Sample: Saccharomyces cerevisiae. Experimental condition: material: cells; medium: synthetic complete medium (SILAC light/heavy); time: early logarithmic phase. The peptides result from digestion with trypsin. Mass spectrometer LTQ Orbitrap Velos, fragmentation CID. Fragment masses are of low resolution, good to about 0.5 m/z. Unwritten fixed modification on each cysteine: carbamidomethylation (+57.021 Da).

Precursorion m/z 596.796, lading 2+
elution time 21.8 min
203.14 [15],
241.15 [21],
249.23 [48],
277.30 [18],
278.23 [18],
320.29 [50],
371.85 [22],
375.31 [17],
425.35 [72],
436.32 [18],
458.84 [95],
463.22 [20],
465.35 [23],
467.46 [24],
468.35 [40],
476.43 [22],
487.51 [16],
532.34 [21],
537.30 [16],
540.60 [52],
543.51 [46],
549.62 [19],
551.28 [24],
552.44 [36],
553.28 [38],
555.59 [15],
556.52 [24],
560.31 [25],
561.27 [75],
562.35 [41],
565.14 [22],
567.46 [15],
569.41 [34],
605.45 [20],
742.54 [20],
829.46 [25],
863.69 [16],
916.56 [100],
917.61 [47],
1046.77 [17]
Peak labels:
- 249.23: a2
- 277.30: b2
- 371.85: y6^2
- 458.84: y8^2
- 476.43: y4
- 540.60: y9^2
- 605.45: y5
- 742.54: y6
- 829.46: y7
- 916.56: y8
- 1046.77: b9
Leading candidate: LYSSHESIEK - 0.99
Mods: none
Formula: C52H81N13O19
Calculated mass: 1191.5772 Da
Bond coverage: 7 of 9
Protein: Pantothenate kinase CAB1 (CAB1, Q04430)
Taxon: Saccharomyces cerevisiae
Measured neutral mass: 1191.577 Da